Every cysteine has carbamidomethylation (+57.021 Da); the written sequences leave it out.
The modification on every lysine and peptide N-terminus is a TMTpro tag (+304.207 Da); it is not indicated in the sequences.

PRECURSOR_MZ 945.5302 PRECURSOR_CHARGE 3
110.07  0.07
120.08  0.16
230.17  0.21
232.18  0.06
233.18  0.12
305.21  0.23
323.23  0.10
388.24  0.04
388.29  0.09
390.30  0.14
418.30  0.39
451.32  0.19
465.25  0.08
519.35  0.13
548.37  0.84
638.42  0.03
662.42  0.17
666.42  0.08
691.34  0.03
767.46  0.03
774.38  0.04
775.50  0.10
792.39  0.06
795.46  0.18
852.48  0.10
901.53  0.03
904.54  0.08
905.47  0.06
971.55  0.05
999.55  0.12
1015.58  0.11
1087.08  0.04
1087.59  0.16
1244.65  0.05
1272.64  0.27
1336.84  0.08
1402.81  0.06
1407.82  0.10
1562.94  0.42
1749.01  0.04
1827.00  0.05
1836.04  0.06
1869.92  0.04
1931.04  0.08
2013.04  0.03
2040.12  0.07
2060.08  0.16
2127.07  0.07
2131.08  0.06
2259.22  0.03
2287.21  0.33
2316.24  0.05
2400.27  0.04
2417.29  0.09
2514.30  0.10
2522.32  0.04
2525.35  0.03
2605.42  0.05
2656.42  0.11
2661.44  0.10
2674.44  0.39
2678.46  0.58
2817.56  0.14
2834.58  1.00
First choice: ITFEGFSGEPEKELNPK (99%)
PTMs: only the fixed ones; Precursor error: +0.1 ppm; Protein's organism: Python bivittatus; Observed mass: 2833.569 Da
Peak annotations: {"451.32": "y1+ +K", "548.37": "y2+ +P", "662.42": "y3+ +N", "775.50": "y4+ +L", "904.54": "y5+ +E", "1336.84": "y6+ +K", "1562.94": "y8+ +PE", "1749.01": "y10+ +GE", "1836.04": "y11+ +S", "2040.12": "y13+ +GF", "2316.24": "y15+ +FE", "2417.29": "y16+ +T", "418.30": "b1+ +I", "519.35": "b2+ +T", "666.42": "b3+ +F", "795.46": "b4+ +E", "852.48": "b5+ +G", "999.55": "b6+ +F", "1272.64": "b9+ +SGE", "1931.04": "b12+ +PEK", "2060.08": "b13+ +E", "1087.08": "b14++ +L", "2287.21": "b15+ +N", "2400.27": "y16-NH3+", "390.30": "a1+", "638.42": "a3+", "767.46": "a4+", "971.55": "a6+", "1244.65": "a9+", "2259.22": "a15+", "2834.58": "precursor+", "901.53": "int(PEKEL)", "1015.58": "int(PEKELN)", "120.08": "imm(F)", "305.21": "whole tag"}

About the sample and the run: The sample analysed here came from Python bivittatus. Conditions of this sample: material: heart ventricle tissue; mixed: pooled feeding timepoints (TMT multiplex). The peptides come from proteins digested with trypsin. Spectra from Q Exactive HF-X. Where isotope peaks gave a fragment's charge, it was converted to its singly charged m/z.